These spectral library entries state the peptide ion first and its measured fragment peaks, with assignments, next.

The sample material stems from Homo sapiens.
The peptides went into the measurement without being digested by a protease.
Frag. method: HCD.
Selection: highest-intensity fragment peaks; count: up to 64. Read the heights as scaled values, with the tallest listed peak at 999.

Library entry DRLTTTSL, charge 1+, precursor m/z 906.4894
[136.063]=52
[146.549]=26
[146.562]=29
[178.248]=43
[178.268]=195
[185.093]=28
[219.136]=35 y2
[226.613]=26
[226.639]=24
[230.044]=27
[248.160]=32
[250.096]=24
[255.110]=262
[269.408]=24
[272.135]=142 b2
[286.143]=45
[291.174]=31
[301.649]=24
[320.184]=30 y3
[327.168]=28
[340.200]=48
[345.177]=26
[351.169]=40
[368.195]=162
[385.216]=39 b3
[403.228]=25
[421.232]=30 y4
[434.206]=31
[448.283]=32
[451.235]=49
[461.089]=56
[468.249]=25 b4-H2O
[469.246]=78 b4-NH3
[486.267]=68 b4
[504.271]=24 y5-H2O
[524.285]=43
[527.293]=24
[534.271]=58
[552.281]=85
[561.042]=53
[561.367]=31
[577.819]=24
[579.055]=25
[587.318]=29 b5
[635.329]=51
[653.328]=74
[660.369]=40 a6
[678.379]=114
[686.649]=25
[688.371]=36 b6
[722.678]=29
[731.371]=30
[747.430]=78
[749.384]=67
[774.441]=62 y7-NH3
[775.397]=122 b7
[791.462]=737 y7
[793.406]=999
[844.457]=80
[862.466]=457
[864.454]=26
[870.487]=29
[876.492]=45
[888.478]=324 parent-H2O
Reliability: 99%

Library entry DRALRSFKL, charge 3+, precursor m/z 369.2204
[112.087]=83 immonium R-NH3
[115.086]=49
[120.081]=402 immonium F
[129.102]=722
[132.102]=339 y1
[207.111]=53
[216.054]=60
[230.967]=344
[248.977]=70
[255.055]=51
[255.108]=182 b2-NH3
[272.135]=126 b2
[291.031]=140
[292.685]=71
[298.170]=98 b5-NH3^2
[306.682]=476 b5^2
[309.042]=158
[315.177]=85 a3
[325.653]=71
[326.147]=83 b3-NH3
[327.687]=52
[331.525]=59
[332.838]=48
[335.195]=58
[336.201]=592
[341.193]=78 b6-H2O^2
[341.241]=53
[343.172]=119 b3
[350.199]=473 b6^2
[352.223]=160
[352.720]=48
[353.885]=80
[363.213]=68 parent-H2O^3
[366.219]=65
[374.732]=225
[394.728]=76
[401.226]=86
[409.735]=999
[421.754]=57
[423.240]=122
[423.733]=336 b7^2
[428.260]=64 a4
[430.266]=72
[430.767]=104
[432.245]=815
[439.273]=88
[456.253]=113 b4
[465.270]=200
[473.279]=76
[476.291]=55 y4-H2O
[479.266]=98 b8-NH3^2
[487.780]=411 b8^2
[488.772]=72
[496.785]=424
[547.336]=58
[570.332]=55
[592.355]=108
[595.328]=136 b5-NH3
[654.372]=88
[682.363]=156 b6-NH3
[703.429]=82
[721.436]=56
[801.436]=132
[829.433]=83 b7-NH3
Reliability: 99%

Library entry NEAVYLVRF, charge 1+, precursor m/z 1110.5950
[120.081]=66 immonium F
[123.508]=214
[123.519]=67
[129.102]=169
[136.076]=112 immonium Y
[154.086]=46
[178.252]=73
[178.271]=124
[215.138]=55
[221.128]=86
[233.165]=56
[235.144]=50
[242.187]=65
[243.134]=389
[244.093]=329 b2
[249.160]=69
[277.155]=92
[305.161]=70
[315.130]=643 b3
[322.188]=50 y2
[334.177]=62 int(AVY)
[353.220]=51
[371.230]=72
[376.223]=66 int(VYL)
[386.205]=63 a4
[390.202]=406
[397.174]=71 b4-NH3
[404.232]=46
[414.198]=382 b4
[475.290]=131 int(VYLV)
[503.291]=67
[518.306]=76
[560.239]=54 b5-NH3
[577.262]=139 b5
[601.378]=57
[609.326]=86
[681.380]=50
[690.350]=89 b6
[742.411]=150
[760.424]=300
[856.537]=62
[867.511]=171 y7
[868.511]=287
[873.504]=74
[918.531]=49
[941.577]=62
[945.514]=82 b8
[946.517]=143
[947.499]=48
[963.526]=554
[964.528]=999
[997.588]=47
[1025.600]=51
[1026.637]=260
[1060.632]=47
[1068.617]=65
[1069.135]=60
[1083.636]=51
[1093.652]=276
[1094.570]=288
[1102.164]=100
[1102.657]=108
[1103.165]=107
[1112.628]=60
Reliability: 99%